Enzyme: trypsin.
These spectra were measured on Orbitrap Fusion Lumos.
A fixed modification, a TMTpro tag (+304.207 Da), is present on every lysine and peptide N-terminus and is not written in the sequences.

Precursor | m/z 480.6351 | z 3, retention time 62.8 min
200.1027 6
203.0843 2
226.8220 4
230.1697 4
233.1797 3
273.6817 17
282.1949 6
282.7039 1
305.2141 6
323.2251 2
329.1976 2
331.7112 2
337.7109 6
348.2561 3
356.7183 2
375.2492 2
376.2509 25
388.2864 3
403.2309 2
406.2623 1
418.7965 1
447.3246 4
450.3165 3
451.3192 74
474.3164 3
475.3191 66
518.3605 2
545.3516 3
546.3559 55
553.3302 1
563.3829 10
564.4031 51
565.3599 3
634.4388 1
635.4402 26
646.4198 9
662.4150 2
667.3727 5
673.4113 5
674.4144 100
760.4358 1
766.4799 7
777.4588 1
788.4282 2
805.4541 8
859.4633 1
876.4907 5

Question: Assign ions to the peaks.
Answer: y(1) at 451.32 | y(2) at 564.40 | y(2) 2+ at 282.70 | y(3) at 635.44 | y(4) at 766.48 | b(1) at 376.25 | b(2) at 475.32 | b(3) at 546.36 | b(4) at 674.41 | b(5) at 805.45 | b(6) at 876.49 | b(5)-NH3 at 788.43 | b(6)-NH3 at 859.46 | a(1) at 348.26 | a(2) at 447.32 | a(3) at 518.36 | a(4) at 646.42 | a(5) at 777.46 | internal AQ at 200.10 | internal MA at 203.08 | cleaved tag at 305.21

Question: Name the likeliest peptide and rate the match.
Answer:
#1 AVAQMALK (confident, 99%)

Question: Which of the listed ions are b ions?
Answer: b1, b2, b3, b4, b5 and b6.

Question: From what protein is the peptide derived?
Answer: ATP-dependent Clp protease ATP-binding subunit ClpX (clpX, Q6MH12), residues 356 to 363.